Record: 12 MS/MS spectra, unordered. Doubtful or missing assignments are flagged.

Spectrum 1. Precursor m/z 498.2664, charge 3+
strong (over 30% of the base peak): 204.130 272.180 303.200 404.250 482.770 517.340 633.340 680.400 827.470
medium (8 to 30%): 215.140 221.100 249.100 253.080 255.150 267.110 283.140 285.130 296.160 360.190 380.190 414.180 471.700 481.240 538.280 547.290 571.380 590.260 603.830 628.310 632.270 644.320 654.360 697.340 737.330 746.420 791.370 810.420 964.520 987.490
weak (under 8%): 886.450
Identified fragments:
303.200: y3
404.250: y4
414.180: EHF internal
481.240: TLEH internal
482.770: y8++
517.340: y5
538.280: y9-H2O++
547.290: y9++
603.830: y10++
654.360: y11++
680.400: y6
827.470: y7
964.520: y8
Peptide call: NATLEHFYLTVGK [near certain]
Formula: C69H105N17O20 | Peptide ends: one end was not made by the enzyme | Residues whose order the peaks leave open: N1-A2, V11-K13

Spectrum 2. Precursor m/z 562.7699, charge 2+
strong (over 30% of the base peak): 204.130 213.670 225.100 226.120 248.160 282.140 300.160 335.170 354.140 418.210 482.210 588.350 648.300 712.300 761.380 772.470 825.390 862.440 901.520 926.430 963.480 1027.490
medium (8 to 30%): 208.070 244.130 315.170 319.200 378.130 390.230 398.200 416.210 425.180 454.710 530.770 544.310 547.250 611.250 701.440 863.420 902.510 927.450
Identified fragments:
282.140: b3-H2O
300.160: b3
335.170: y3
378.130: TEM[+15.9949] internal
418.210: y4-CH4SO
454.710: y8-H2O++
482.210: y4
530.770: parent-CH4SO++
547.250: y5-CH4SO
611.250: y5
648.300: y6-CH4SO
712.300: y6
825.390: y7
926.430: y8
963.480: y9-CH4SO
1027.490: y9
Peptide call: PTTLTEM[+15.9949]MGK [likely]; alternatively PTTLTEMM[+15.9949]GK [long shot]
The fragments leave the site open.

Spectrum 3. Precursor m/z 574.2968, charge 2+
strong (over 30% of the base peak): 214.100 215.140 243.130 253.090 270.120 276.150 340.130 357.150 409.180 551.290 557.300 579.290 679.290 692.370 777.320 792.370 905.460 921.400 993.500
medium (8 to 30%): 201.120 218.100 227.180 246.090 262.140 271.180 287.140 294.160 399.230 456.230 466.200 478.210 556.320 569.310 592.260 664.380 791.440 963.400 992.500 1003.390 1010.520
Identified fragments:
253.090: y2-NH3
270.120: y2
276.150: b3-H2O
294.160: b3
340.130: y3-NH3
357.150: y3
409.180: b4
466.200: b5
551.290: y5-H2O
569.310: y5
579.290: b6
664.380: y6-H2O
692.370: b7
791.440: b8
992.500: b10
993.500: y10-NH3
1010.520: y10
Peptide call: HGVDGILVSNH [near certain]
Formula: C49H78N16O16 | Peptide ends: one end was not made by the enzyme | Residues whose order the peaks leave open: G2-V3

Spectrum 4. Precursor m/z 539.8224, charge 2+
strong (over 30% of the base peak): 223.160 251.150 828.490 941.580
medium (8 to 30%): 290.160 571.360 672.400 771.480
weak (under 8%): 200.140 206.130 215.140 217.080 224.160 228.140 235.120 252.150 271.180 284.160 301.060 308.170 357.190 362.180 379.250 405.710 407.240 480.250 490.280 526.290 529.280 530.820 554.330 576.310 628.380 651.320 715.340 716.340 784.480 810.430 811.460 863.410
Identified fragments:
251.150: b2
271.180: y2-NH3
284.160: PSV internal
290.160: b3-H2O
308.170: b3
407.240: b4
490.280: b5-H2O
530.820: parent-H2O++
554.330: y5-NH3
571.360: y5
672.400: y6
771.480: y7
811.460: y8-NH3
828.490: y8
941.580: y9
Peptide call: HLGVTPSVLR [near certain]
Formula: C48H83N15O13 | Peptide ends: one end was not made by the enzyme | Residues whose order the peaks leave open: P6-R10

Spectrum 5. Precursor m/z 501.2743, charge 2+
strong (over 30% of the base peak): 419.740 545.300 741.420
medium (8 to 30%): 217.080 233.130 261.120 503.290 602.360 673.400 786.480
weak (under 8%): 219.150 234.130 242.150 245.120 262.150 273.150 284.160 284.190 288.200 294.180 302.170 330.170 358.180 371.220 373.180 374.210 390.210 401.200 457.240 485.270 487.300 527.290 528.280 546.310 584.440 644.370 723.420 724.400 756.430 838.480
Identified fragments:
233.130: a2
245.120: y2-NH3
261.120: b2
262.150: y2
273.150: y5++
284.160: VPS internal
294.180: PPV internal
358.180: b3
371.220: y7++
419.740: y8++
457.240: b4
527.290: y5-H2O
528.280: y5-NH3
545.300: y5
644.370: y6
723.420: y7-H2O
724.400: y7-NH3
741.420: y7
838.480: y8
Peptide call: YPPVPSVSR [near certain]
Formula: C46H72N12O13 | Peptide ends: one end was not made by the enzyme | Residues whose order the peaks leave open: P5-V7, S8-R9

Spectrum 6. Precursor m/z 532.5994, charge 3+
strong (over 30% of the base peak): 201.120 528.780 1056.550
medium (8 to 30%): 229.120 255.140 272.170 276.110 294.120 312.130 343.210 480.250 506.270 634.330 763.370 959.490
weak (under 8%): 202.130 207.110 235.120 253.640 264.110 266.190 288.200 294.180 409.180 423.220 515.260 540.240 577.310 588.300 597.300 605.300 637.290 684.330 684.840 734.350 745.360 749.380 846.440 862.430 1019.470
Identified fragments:
201.120: a2
229.120: b2
235.120: HP internal
253.640: y4++
272.170: y2
294.120: SSH-H2O internal
294.180: PPV internal
312.130: SSH internal
343.210: y3
409.180: SSHP internal
423.220: PPVE internal
480.250: y9++
506.270: y4
528.780: y10++
540.240: b5
577.310: y5
588.300: y11-H2O++
597.300: y11++
634.330: y6
637.290: b6
684.330: y13++
734.350: b7
745.360: y7-H2O
763.370: y7
862.430: y8
959.490: y9
1019.470: b10
1056.550: y10
Peptide call: DISSHPPVEGAYAPR [near certain]
Formula: C70H106N20O23 | Peptide ends: one end was not made by the enzyme | Residues whose order the peaks leave open: D1-I2, P14-R15

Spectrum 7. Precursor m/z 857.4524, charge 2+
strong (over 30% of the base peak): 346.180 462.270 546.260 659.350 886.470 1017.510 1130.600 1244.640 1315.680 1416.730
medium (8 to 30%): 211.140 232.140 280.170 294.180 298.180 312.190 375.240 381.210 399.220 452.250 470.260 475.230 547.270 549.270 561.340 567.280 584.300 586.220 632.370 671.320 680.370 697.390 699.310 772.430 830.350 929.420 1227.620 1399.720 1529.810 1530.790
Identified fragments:
232.140: y2
280.170: b3-H2O
294.180: PLT-H2O internal
298.180: b3
312.190: PLT internal
346.180: y3
381.210: b4-H2O
399.220: b4
452.250: b5-H2O
470.260: b5
475.230: y4
546.260: y5
567.280: b6-NH3
584.300: b6
659.350: y6
680.370: b7-NH3
697.390: b7
772.430: y7
886.470: y8
1017.510: y9
1130.600: y10
1227.620: y11-NH3
1244.640: y11
1315.680: y12
1399.720: y13-NH3
1416.730: y13
1529.810: y14
Peptide call: SPLTANLMNLLAENGR [near certain]
Formula: C72H124N22O24S | Peptide ends: one end was not made by the enzyme | Residues whose order the peaks leave open: S1-P2, G15-R16

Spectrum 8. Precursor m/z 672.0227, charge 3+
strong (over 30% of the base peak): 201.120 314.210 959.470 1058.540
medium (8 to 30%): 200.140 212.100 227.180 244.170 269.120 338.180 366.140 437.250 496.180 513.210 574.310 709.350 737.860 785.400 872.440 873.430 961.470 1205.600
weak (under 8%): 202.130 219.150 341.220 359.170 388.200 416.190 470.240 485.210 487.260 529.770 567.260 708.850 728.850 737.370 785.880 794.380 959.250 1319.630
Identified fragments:
201.120: b2
212.100: PN internal
314.210: b3
338.180: y2
359.170: PNF internal
416.190: GPNF internal
437.250: y3
529.770: y9++
574.310: y4
708.850: y12++
709.350: y12++ iso1
728.850: y13-NH3++
737.370: y13++
785.400: y6
785.880: y14-NH3++
794.380: y14++
872.440: y7
959.470: y8
1058.540: y9
1205.600: y10
1319.630: y11
Peptide call: TVLINGPNFVSSNPHVYR [near certain]
Formula: C91H140N26O26 | Peptide ends: one end was not made by the enzyme | Residues whose order the peaks leave open: T1-V2, N13-P14, Y17-R18

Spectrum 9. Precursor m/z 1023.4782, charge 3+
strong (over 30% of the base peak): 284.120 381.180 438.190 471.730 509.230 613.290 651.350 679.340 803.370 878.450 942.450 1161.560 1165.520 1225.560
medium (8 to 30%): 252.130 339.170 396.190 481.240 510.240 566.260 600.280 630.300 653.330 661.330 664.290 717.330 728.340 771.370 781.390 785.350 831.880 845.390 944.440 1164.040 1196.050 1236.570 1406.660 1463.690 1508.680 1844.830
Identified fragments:
396.190: P[+15.9949]GPQ internal
471.730: y10++
600.280: P[+15.9949]GPQGF internal
613.290: y13++
630.300: y6
651.350: a8
661.330: b8-H2O
679.340: b8
717.330: y7
803.370: y17++
831.880: y18++
845.390: y9
942.450: y10
1225.560: y13
1406.660: b15
1463.690: b16
1508.680: y16
Peptide call: GLP[+15.9949]GPP[+15.9949]GAP[+15.9949]GPQGFQGPPGEPGEPGASGP[+15.9949]MGPR [long shot]; alternatively GLP[+15.9949]GP[+15.9949]PGAP[+15.9949]GPQGFQGPPGEPGEPGASGPM[+15.9949]GPR [long shot]
The fragments leave the site open.

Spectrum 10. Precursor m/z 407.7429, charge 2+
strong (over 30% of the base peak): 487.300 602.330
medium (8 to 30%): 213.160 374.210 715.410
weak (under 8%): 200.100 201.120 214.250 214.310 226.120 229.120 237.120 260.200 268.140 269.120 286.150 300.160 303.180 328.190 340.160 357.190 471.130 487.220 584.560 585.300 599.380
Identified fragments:
213.160: b2
229.120: LD internal
286.150: y2-NH3
303.180: y2
328.190: b3
357.190: y3-NH3
374.210: y3
487.300: y4
585.300: y5-NH3
602.330: y5
715.410: y6
Peptide call: VLDLAQR [near certain]
Formula: C35H63N11O11 | Peptide ends: one end was not made by the enzyme | Residues whose order the peaks leave open: Q6-R7

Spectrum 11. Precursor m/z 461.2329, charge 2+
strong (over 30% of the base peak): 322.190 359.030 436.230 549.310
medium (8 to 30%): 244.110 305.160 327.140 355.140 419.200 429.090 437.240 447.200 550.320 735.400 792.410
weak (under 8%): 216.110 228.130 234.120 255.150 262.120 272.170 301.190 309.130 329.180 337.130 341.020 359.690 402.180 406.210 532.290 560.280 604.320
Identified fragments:
244.110: GW internal
262.120: NF internal
305.160: y2-NH3
322.190: y2
355.140: b3-H2O
359.690: y5-NH3++
419.200: y3-NH3
436.230: y3
532.290: y4-NH3
549.310: y4
735.400: y5
792.410: y6
Peptide call: EGWLNFR [near certain]
Formula: C43H60N12O11 | Peptide ends: one end was not made by the enzyme | Residues whose order the peaks leave open: F6-R7

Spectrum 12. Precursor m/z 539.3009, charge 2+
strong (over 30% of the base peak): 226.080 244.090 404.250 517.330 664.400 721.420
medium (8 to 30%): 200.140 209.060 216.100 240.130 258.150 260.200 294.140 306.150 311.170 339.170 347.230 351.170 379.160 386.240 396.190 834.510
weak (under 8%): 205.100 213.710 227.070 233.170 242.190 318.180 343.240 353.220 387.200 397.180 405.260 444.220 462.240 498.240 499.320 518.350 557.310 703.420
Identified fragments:
216.100: a2
226.080: b2-H2O
227.070: b2-NH3
244.090: b2
260.200: y2
318.180: LGF internal
339.170: b3-H2O
347.230: y3
386.240: y4-H2O
396.190: b4-H2O
404.250: y4
499.320: y5-H2O
517.330: y5
664.400: y6
703.420: y7-H2O
721.420: y7
834.510: y8
Peptide call: ENLGFLGSLK [near certain]
Formula: C49H80N12O15 | Peptide ends: one end was not made by the enzyme | Residues whose order the peaks leave open: E1-N2, L9-K10

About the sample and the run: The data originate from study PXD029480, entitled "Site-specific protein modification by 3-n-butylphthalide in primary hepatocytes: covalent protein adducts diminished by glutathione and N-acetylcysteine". The sample derives from Rattus norvegicus. Peptides were generated by digestion with trypsin. Measured on Q Exactive HF-X.